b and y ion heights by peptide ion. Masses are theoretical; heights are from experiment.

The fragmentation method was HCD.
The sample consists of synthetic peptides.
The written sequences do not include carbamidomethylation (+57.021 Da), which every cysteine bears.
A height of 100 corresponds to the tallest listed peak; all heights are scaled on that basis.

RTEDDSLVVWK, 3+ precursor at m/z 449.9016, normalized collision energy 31
147.113 38 y1
194.103 1 b3^2+
216.634 2 y3^2+
258.156 22 b2
266.168 6 y4^2+
309.130 3 b5^2+
322.710 3 y5^2+
333.192 79 y2
352.646 3 b6^2+
387.199 22 b3
432.261 66 y3
458.722 2 b8^2+
502.226 32 b4
508.256 3 b9^2+
531.329 100 y4
617.253 54 b5
644.413 18 y5
704.285 85 b6
731.445 9 y6
817.369 36 b7
846.472 1 y7
916.437 6 b8
961.499 2 y8

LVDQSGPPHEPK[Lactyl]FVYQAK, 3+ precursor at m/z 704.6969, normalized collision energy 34
147.113 36 y1
213.160 70 b2
218.150 50 y2
328.187 21 b3
346.208 27 y3
456.245 5 b4
509.272 56 y4
526.792 15 y8^2+
608.340 23 y5
659.843 14 y10^2+
708.370 21 y11^2+
755.409 26 y6
756.896 77 y12^2+
785.407 38 y13^2+
828.923 54 y14^2+
883.941 16 b15^2+
892.952 12 y15^2+
950.465 85 y16^2+
955.525 5 y7
1000.000 11 y17^2+
1052.578 100 y8
1181.620 21 y9
1318.679 19 y10
1415.732 45 y11
1569.806 5 y13

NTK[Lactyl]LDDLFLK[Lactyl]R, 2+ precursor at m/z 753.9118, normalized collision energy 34
175.119 30 y1
216.098 10 b2
375.235 16 y2
416.214 32 b3
488.319 17 y3
529.298 2 b4
635.388 28 y4
646.366 2 y9^2+
748.472 40 y5
863.499 34 y6
978.525 89 y7
1091.609 100 y8
1291.726 38 y9

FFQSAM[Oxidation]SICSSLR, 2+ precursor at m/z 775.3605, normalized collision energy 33
175.119 100 y1
288.203 36 y2
295.144 90 b2
375.235 42 y3
423.203 57 b3
462.267 89 y4
510.235 11 b4
520.747 10 y9^2+
581.272 13 b5

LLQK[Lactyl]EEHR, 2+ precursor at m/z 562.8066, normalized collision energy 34
175.119 33 y1
227.175 20 b2
312.178 38 y2
355.234 8 b3
385.693 4 y5^2+
441.220 64 y3
449.723 15 y6^2+
506.265 37 y7^2+
555.350 2 b4
570.263 41 y4
770.379 84 y5
898.438 100 y6
1011.522 18 y7

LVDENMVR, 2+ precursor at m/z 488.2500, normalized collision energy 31
175.119 29 y1
213.160 20 b2
260.139 75 y4^2+
274.187 4 y2
328.187 5 b3
382.174 1 y6^2+
405.228 3 y3
457.229 3 b4
519.271 11 y4
648.313 16 y5
702.313 3 b6
763.340 100 y6
862.409 21 y7

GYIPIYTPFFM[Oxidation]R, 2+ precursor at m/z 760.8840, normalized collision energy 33
175.119 7 y1
221.092 48 b2
334.176 9 b3
407.699 2 y6^2+
431.229 7 b4
469.223 2 y3
594.299 14 y9^2+
616.291 3 y4
707.376 3 b6
713.344 69 y5
814.392 40 y6
977.455 100 y7
1090.539 19 y8
1187.592 65 y9

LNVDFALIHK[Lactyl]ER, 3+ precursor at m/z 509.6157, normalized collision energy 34
175.119 18 y1
228.134 43 b2
304.162 9 y2
321.172 27 y4^2+
327.203 2 b3
377.714 11 y5^2+
434.256 9 y6^2+
442.230 2 b4
469.775 16 y7^2+
504.278 32 y3
543.309 19 y8^2+
600.822 12 y9^2+
641.337 100 y4
650.356 12 y10^2+
707.378 5 y11^2+
754.421 68 y5
867.505 44 y6
938.542 33 y7
1085.610 11 y8
1200.637 24 y9

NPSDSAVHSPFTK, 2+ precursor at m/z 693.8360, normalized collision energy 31
147.113 65 y1
212.103 100 b2
248.160 68 y2
299.135 20 b3
395.229 16 y3
414.162 11 b4
443.743 6 y8^2+
487.259 26 y9^2+
492.282 87 y4
501.194 12 b5
570.259 12 b11^2+
572.231 23 b6
579.314 93 y5
588.288 38 y11^2+
620.783 3 b12^2+
636.815 93 y12^2+
671.299 17 b7
716.373 90 y6
808.358 10 b8
815.441 61 y7
886.478 22 y8
895.390 41 b9
973.510 30 y9
1088.537 62 y10
1139.512 3 b11
1175.569 70 y11
1240.559 2 b12
1272.622 3 y12